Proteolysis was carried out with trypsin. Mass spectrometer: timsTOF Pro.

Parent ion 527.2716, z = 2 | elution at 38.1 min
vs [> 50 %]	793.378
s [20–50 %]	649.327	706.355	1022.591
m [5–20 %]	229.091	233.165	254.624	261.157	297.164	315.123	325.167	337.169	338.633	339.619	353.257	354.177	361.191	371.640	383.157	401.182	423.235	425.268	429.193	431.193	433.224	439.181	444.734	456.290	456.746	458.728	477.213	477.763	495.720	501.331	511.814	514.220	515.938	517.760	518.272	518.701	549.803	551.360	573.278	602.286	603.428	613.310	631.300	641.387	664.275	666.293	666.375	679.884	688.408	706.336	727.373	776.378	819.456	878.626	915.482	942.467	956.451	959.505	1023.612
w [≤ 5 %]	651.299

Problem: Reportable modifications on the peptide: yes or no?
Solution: Modifications to report: none.

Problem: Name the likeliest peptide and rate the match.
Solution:
1. FISGPETFR (95%)

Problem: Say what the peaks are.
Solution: y7 = 793.378, y6 = 706.355, y5 = 649.327, a2 = 233.165, y3 = 423.235, b6 = 631.300, y5++ = 325.167, prec-H2O++ = 518.272, y8-H2O++ = 444.734, b2 = 261.157

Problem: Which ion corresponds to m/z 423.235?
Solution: Peak at m/z 423.235, assigned y3: the last 3 residues (TFR), charge 1+.

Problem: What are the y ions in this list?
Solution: y3, y5, y6 and y7.